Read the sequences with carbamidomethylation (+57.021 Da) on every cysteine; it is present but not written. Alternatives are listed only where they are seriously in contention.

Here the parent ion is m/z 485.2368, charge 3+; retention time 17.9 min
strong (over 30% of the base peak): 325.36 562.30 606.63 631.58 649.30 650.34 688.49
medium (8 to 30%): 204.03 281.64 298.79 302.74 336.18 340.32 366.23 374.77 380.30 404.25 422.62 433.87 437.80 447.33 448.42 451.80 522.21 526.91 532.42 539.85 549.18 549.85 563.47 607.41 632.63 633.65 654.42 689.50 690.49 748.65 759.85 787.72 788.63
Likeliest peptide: ELDKYGVSDYHK (prob. 0.99)
Elemental formula: C65H96N16O22; Mass error: +0.0 ppm; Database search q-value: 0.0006; Protein's organism: Streptococcus sp.; Neutral mass: 1452.689 Da; Order not shown by the fragments: E1-L2, K4-G6, V7-S8, Y10-K12
Assignments: 447.33 (y3+); 562.30 (y4+); 374.77 (y6++); 549.18 (y9++); 606.63 (y10++); 325.36 (b5++ or y5++); 649.30 (y5+ or b5+); 563.47 (y4+ isotope)

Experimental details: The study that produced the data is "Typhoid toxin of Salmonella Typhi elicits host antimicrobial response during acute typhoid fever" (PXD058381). The sample material stems from Homo sapiens. Sample details: material: blood plasma, immunodepleted of 14 abundant proteins. Digest: trypsin. Acquisition: CID on LTQ Orbitrap Elite. Expect fragment mass errors of up to 0.5 m/z.